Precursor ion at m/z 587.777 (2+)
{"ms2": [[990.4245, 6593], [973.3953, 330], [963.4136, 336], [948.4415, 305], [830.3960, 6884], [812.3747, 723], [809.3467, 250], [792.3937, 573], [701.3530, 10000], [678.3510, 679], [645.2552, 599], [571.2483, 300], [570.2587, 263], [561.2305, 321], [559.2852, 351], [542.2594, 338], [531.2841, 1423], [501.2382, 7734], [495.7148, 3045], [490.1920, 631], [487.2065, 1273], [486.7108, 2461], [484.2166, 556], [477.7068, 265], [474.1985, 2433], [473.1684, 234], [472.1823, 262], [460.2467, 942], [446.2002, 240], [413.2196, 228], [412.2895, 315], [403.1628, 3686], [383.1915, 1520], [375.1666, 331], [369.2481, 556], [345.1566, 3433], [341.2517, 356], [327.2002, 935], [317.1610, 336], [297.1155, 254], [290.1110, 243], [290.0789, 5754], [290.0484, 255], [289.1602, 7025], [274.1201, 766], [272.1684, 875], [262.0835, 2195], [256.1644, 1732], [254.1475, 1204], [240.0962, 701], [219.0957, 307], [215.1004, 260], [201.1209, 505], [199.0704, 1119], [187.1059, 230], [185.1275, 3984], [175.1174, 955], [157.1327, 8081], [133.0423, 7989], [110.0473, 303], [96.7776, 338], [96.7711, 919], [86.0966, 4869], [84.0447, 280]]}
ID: no peptide assigned

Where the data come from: Proteins were subjected to digestion with trypsin. MS2 spectra: HCD, acquired on Q Exactive.